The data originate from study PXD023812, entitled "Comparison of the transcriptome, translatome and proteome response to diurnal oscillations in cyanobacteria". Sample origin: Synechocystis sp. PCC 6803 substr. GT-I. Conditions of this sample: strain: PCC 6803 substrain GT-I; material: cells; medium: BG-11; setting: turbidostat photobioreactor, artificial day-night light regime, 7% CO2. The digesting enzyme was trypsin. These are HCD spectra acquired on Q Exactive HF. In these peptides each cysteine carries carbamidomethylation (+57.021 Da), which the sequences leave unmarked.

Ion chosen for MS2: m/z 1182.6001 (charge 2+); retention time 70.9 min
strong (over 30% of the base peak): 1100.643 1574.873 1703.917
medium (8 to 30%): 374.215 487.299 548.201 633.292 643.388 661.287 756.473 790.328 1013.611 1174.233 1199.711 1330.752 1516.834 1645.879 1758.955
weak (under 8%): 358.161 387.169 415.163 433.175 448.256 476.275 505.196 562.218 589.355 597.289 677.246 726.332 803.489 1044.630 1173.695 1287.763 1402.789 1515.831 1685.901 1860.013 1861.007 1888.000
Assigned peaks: 1574.87 (y15), 1100.64 (y11), 1703.92 (y16), 1199.71 (y12), 643.39 (y6), 1330.75 (y13), 487.30 (y4), 1013.61 (y10), 790.33 (b7), 661.29 (b6), 756.47 (y7), 374.22 (y3), 633.29 (a6), 505.20 (b4), 1861.01 (y18 M+1), 358.16 (b3), 726.33 (b7-CH4SO), 562.22 (b5), 597.29 (b6-CH4SO), 433.18 (int(EM[+15.9949]GV)), 1685.90 (y16-H2O), 1860.01 (y18)
Best candidate: LDEM[+15.9949]GVEPFMVSGSLLGVLAQR [almost certain, 99%]
Mods: oxidation on M4
Mass error: -0.4 ppm
Cleavages seen: 13 of 21
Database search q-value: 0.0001
Protein: General secretion pathway protein E (gspE, Q55155)
Another precursor seems to contribute: LAAGYELENDLELQTLLSELK (2+, m/z 1181.62): 476.28 (y4), 589.36 (y5), 803.49 (y7), 1044.63 (y9), 1515.83 (y13)